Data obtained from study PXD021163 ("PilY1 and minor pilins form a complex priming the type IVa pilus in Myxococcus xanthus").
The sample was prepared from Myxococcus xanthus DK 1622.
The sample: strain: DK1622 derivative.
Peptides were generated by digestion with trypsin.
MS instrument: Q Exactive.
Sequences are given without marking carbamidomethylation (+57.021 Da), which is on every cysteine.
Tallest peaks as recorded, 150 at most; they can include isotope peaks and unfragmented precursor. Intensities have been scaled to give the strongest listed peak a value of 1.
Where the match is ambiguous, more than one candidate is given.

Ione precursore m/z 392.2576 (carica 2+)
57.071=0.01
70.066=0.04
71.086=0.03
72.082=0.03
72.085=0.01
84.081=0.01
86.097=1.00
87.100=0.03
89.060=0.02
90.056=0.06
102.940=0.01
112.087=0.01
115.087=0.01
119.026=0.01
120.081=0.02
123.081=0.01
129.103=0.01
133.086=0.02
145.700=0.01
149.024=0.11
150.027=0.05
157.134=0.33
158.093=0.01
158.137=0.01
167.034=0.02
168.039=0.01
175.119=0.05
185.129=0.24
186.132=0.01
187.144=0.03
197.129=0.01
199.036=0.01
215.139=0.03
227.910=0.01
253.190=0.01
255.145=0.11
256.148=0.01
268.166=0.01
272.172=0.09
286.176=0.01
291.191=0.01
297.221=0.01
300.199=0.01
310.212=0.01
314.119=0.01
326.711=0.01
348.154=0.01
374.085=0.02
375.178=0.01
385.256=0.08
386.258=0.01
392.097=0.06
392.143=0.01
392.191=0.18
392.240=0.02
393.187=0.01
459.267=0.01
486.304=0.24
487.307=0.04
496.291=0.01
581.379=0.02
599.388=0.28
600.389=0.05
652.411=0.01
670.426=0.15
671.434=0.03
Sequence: LALTIPR (very high)
Molecular formula: C36H66N10O9 | Calculated monoisotopic mass: 782.5014 Da | Backbone bonds with an ion: 6 of 6 | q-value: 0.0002 | Organism: Myxococcus xanthus | Order not shown by the fragments: none
Interpreted peaks: 175.119 y1, 272.172 y2, 385.256 y3, 486.304 y4, 599.388 y5, 300.199 y5++, 670.426 y6, 185.129 b2, 158.093 y1-NH3, 255.145 y2-NH3, 581.379 y5-H2O, 291.191 y5-H2O++, 652.411 y6-H2O, 326.711 y6-H2O++, 157.134 a2, 187.144 int(LT-CO), 197.129 int(LT-H2O), 215.139 int(LT), 268.166 int(ALT-H2O), 286.176 int(ALT), 70.066 P immonium, 86.097 L/I immonium, 112.087 R-NH3 immonium, 87.100 L/I immonium 13C, 158.137 a2 13C, 186.132 b2 13C, 256.148 y2-NH3 13C, 386.258 y3 13C, 487.307 y4 13C, 600.389 y5 13C, 671.434 y6 13C